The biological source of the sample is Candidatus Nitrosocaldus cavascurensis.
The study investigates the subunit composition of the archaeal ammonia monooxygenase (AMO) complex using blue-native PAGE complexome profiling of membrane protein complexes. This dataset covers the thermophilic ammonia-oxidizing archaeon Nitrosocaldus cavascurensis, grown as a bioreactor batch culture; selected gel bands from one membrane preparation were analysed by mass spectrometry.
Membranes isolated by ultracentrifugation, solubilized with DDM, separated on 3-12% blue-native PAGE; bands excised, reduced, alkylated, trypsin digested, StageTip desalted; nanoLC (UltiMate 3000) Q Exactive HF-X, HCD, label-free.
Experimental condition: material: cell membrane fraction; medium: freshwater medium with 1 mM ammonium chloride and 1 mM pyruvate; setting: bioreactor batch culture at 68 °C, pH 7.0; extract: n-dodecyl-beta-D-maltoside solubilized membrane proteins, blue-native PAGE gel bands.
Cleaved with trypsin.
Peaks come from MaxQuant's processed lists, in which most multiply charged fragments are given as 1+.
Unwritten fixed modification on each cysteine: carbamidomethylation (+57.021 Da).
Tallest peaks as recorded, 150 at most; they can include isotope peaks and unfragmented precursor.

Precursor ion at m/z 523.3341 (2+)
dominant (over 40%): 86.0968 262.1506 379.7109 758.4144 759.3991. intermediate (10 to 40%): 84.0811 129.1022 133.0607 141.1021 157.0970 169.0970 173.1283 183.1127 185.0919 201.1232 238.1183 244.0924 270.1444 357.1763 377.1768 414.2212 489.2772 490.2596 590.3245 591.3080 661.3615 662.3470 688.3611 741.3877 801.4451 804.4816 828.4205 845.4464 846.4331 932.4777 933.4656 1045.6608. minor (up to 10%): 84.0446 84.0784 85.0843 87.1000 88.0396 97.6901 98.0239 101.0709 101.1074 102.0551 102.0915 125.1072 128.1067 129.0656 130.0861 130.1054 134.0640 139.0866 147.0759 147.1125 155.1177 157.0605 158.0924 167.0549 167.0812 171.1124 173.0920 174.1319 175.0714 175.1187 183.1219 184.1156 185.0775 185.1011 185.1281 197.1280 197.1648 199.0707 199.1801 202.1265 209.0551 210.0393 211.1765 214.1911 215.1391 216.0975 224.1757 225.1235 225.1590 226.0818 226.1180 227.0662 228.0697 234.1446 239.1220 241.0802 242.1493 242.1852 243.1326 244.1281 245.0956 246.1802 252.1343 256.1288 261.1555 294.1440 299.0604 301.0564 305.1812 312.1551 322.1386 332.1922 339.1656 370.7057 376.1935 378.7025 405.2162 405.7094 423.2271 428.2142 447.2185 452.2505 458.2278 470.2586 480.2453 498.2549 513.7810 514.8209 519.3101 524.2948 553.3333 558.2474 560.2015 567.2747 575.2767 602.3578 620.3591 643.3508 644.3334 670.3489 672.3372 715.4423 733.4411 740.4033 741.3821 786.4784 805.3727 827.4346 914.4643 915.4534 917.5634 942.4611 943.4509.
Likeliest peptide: KIALTTLASK
Match probability: 90%
Not ruled out: -
Mods: none | Molecular formula: C47H88N12O14 | Theoretical neutral mass: 1044.6543 Da | Cleavages seen: 8 of 9 | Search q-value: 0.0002 | Source protein: Thermosome subunit (ths, A0A2K5ANY4) | Species: Candidatus Nitrosocaldus | Precursor neutral mass: 1044.654 Da | Order taken from the database: T6-L7
Peak annotations: 86.10 -> imm(L/I), 129.10 -> y1-18, 804.48 -> y8, 84.08 -> imm(K-17), 1045.66 -> precursor, 917.56 -> y9, 147.11 -> y1, 87.10 -> imm(L/I) 13C, 234.14 -> y2, 101.11 -> a1, 130.09 -> y1-17, 620.36 -> y6, 514.82 -> precursor-17(2+), 305.18 -> y3, 242.19 -> b2, 130.11 -> y1-18 13C, 225.16 -> b2-17, 733.44 -> y7, 224.18 -> b2-18, 519.31 -> y5, 214.19 -> a2, 85.08 -> imm(K-17) 13C